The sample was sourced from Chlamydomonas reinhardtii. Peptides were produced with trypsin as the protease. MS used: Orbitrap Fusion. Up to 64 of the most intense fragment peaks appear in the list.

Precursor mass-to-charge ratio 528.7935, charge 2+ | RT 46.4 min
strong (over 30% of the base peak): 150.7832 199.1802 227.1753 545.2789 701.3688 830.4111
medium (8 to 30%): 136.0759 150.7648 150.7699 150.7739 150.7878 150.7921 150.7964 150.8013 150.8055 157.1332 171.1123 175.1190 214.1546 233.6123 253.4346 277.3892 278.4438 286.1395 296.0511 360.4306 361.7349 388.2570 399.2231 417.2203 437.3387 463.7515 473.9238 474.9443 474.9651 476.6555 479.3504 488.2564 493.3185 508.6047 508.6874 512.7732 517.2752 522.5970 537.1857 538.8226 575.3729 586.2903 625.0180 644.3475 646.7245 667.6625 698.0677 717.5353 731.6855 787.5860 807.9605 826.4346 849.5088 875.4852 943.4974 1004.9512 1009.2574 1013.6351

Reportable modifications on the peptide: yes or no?
No reportable modification.

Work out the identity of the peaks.
mz,ion
175.1190,y1 +R
417.2203,y5
488.2564,y6 +A
545.2789,y7 +G
644.3475,y8 +V
701.3688,y9 +G
830.4111,y10 +E
943.4974,y11 +L
227.1753,b2 +LL
199.1802,a2
286.1395,internal EGV
399.2231,internal LEGV

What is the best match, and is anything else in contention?
1. LLEGVGAGAGGR: 99%

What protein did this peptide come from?
Uncharacterized protein (CHLRE_08g366150v5, A0A2K3DGW4), residues 1647 to 1658.

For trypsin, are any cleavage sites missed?
It has none.

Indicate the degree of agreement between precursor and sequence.
Theoretical m/z 528.7935; mass error +0.1 ppm.